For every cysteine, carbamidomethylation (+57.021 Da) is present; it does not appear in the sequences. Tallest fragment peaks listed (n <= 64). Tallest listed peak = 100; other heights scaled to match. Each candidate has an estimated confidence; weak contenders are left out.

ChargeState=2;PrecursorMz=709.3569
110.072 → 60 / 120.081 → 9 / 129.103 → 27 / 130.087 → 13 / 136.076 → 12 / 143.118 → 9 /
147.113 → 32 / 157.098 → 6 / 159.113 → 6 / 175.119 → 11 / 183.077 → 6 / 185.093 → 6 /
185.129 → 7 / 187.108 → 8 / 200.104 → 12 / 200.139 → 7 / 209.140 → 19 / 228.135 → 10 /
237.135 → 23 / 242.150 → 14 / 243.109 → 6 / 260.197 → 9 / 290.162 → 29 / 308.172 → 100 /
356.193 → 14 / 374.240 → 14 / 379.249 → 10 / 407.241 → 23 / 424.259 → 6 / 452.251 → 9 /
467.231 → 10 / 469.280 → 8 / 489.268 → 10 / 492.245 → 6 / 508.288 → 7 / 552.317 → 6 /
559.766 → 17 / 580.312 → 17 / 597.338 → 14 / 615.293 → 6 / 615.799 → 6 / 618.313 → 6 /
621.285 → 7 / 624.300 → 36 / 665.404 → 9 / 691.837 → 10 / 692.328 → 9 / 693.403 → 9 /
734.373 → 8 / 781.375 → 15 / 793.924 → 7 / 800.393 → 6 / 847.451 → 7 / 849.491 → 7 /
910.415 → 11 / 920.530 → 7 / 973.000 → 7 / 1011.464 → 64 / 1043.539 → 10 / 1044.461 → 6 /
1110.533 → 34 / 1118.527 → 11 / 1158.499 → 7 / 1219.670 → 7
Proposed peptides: {"GLHVTEYEDNLK": "90%"}
Modifications: none
Formula: C62H96N16O22
Precursor error: +7.6 ppm
Explained intensity: 66%
Cleavages seen: 10 of 11
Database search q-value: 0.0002
Identified fragments:
  147.11 y1
  260.20 y2
  374.24 y3
  489.27 y4
  618.31 y5
  781.38 y6
  910.42 y7
  1011.46 y8
  1110.53 y9
  624.30 y10++
  308.17 b3
  407.24 b4
  508.29 b5
  800.39 b7
  1044.46 b9
  1158.50 b10
  129.10 y1-H2O
  130.09 y1-NH3
  615.29 y10-H2O++
  290.16 b3-H2O
  143.12 a2
  379.25 a4
  200.14 int NL-CO
  209.14 int HV-CO
  228.14 int NL
  237.14 int HV
  110.07 Imm-H
  136.08 Imm-Y
  615.80 y10-H2O++ isotope

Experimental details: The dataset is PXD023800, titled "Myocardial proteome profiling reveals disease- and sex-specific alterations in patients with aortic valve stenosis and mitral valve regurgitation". Species of origin: Homo sapiens. The sample: run type: pooled QC; method: Q Exactive HF-X, label-free data-dependent acquisition, unfractionated. The digesting enzyme was trypsin. Fragmentation was done with HCD.